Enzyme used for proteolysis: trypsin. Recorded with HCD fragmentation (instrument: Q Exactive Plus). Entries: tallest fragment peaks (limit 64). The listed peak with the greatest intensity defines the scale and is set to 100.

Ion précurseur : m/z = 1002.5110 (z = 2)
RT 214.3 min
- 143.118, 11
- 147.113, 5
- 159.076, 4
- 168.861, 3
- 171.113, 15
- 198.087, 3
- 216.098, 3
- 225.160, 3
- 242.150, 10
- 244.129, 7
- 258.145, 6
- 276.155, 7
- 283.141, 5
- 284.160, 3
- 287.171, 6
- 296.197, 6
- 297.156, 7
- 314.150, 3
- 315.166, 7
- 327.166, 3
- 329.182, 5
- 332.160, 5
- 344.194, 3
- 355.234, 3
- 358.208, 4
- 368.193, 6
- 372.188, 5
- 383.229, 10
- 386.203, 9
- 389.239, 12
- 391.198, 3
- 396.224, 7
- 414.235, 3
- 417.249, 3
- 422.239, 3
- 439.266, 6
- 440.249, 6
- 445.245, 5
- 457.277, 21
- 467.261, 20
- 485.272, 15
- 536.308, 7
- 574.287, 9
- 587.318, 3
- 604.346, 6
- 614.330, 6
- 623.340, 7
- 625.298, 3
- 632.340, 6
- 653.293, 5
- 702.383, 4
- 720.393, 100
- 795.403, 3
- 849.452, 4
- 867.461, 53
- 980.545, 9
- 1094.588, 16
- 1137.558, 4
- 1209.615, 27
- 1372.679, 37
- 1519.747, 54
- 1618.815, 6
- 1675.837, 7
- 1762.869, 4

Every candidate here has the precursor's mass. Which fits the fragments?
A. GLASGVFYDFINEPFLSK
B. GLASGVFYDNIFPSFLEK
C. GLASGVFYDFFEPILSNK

GLASGVFYDNIFPSFLEK (B). b and y ions that find a matching peak: 16 for A, 23 for B and 15 for C.

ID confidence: confident
Annotation:
* 147.113 = y1 +K
* 276.155 = y2 +E
* 389.239 = y3 +L
* 536.308 = y4 +F
* 623.340 = y5 +S
* 720.393 = y6 +P
* 867.461 = y7 +F
* 980.545 = y8 +I
* 1094.588 = y9 +N
* 1209.615 = y10 +D
* 1372.679 = y11 +Y
* 1519.747 = y12 +F
* 1618.815 = y13 +V
* 1675.837 = y14 +G
* 1762.869 = y15 +S
* 171.113 = b2 +GL
* 242.150 = b3 +A
* 329.182 = b4 +S
* 386.203 = b5 +G
* 485.272 = b6 +V
* 632.340 = b7 +F
* 795.403 = b8 +Y
* 1137.558 = b11 +DNI
* 258.145 = y2-H2O
* 702.383 = y6-H2O
* 849.452 = y7-H2O
* 368.193 = b5-H2O
* 467.261 = b6-H2O
* 614.330 = b7-H2O
* 143.118 = a2
* 358.208 = a5
* 457.277 = a6
* 604.346 = a7
* 159.076 = int. AS
* 198.087 = int. ASG-H2O
* 216.098 = int. ASG
* 244.129 = int. SGV
* 314.150 = int. FPS-H2O
* 315.166 = int. ASGV
* 332.160 = int. FPS
* 391.198 = int. SGVF
* 445.245 = int. IFPS
* 574.287 = int. PSFLE